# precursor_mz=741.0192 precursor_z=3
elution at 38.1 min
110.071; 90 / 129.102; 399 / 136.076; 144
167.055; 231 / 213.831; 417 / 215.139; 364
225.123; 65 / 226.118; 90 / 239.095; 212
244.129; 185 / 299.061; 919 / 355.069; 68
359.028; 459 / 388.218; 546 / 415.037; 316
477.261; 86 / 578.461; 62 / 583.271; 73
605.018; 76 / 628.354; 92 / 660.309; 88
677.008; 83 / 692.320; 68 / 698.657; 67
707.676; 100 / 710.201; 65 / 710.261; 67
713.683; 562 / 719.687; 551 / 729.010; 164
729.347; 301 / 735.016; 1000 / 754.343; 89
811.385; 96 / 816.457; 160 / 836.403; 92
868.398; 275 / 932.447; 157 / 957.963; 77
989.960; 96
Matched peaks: 110.071 -> H immonium | 129.102 -> y1-H2O | 136.076 -> Y immonium | 215.139 -> a2 | 225.123 -> b2-H2O | 388.218 -> y4 | 477.261 -> y9²⁺ | 583.271 -> b5-H2O | 660.309 -> y17³⁺ | 719.687 -> precursor-CH4SO³⁺ | 735.016 -> precursor-H2O³⁺ | 754.343 -> y13²⁺ | 811.385 -> b7-H2O | 816.457 -> y8 | 836.403 -> y15-CH4SO²⁺ | 868.398 -> y15²⁺ | 932.447 -> y16²⁺ | 957.963 -> y17-CH4SO²⁺ | 989.960 -> y17²⁺
Potential peptides:
1. ELDKDLDEYM[Oxidation]HGDKKPGSK, 90%
Elemental formula: C94H149N25O35S; Precursor error: -0.5 ppm; Share of listed intensity explained: 49%

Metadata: The material is from Mus musculus. Sample details: strain: mHippoE-2; material: hippocampal cell line lysate; extract: RNA pulldown, streptavidin-agarose, biotin elution. Proteolysis was carried out with trypsin. Instrument | Q Exactive HF.